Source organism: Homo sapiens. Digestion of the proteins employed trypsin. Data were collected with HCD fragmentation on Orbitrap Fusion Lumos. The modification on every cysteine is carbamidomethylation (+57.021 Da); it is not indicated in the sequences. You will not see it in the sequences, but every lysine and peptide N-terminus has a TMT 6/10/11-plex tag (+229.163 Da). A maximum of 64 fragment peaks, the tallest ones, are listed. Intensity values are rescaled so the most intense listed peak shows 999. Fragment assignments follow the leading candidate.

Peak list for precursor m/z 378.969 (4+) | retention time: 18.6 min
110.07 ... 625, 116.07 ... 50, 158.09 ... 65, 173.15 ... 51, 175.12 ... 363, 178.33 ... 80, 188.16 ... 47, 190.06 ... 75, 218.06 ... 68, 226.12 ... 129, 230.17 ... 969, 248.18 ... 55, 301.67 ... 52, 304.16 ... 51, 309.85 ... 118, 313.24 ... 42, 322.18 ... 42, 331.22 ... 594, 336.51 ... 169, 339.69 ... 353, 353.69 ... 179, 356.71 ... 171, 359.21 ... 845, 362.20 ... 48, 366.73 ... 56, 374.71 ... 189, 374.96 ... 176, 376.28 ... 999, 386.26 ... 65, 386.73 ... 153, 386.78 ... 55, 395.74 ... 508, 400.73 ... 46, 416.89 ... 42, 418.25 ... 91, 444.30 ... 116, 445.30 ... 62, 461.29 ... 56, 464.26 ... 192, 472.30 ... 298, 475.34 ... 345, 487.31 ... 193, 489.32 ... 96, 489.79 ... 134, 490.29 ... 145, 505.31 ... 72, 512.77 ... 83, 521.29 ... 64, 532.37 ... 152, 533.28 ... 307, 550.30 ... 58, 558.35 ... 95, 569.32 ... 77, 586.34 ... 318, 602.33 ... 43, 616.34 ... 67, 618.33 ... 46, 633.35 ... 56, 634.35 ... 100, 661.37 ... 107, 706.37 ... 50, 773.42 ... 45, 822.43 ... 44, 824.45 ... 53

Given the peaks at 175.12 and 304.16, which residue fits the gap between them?
The step is 129.04; glutamate (E) has residue mass 129.04 and matches it.

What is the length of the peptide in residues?
8 residues long.

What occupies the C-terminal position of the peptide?
Arginine, symbol R.

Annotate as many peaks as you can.
175.12 [y1 +R]; 304.16 [y2 +E]; 331.22 [y3++ +K]; 395.74 [y4++ +E]; 464.26 [y5++ +H]; 309.85 [y5+++]; 521.29 [y6++ +N]; 359.21 [b1 +E]; 472.30 [b2 +L]; 586.34 [b3 +N]; 362.20 [b4++ +H]; 158.09 [y1-NH3]; 386.73 [y4-H2O++]; 512.77 [y6-NH3++]; 569.32 [b3-NH3]; 706.37 [b4-NH3]; 353.69 [b4-NH3++]; 661.37 [b7-NH3++]; 444.30 [a2]; 558.35 [a3]; 374.71 [precursor-NH3++++]; 487.31 [int(EK)]; 110.07 [immonium H]; 230.17 [cleaved tag]; 374.96 [precursor-NH3++++ M+1]

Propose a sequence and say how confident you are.
ELNHEKER
Conf.: 99%
Competing matches: n/a

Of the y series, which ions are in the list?
y1, y2, y3, y4, y5 and y6.

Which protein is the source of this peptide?
Tax1-binding protein 1 (TAX1BP1, Q86VP1), residues 188 to 195.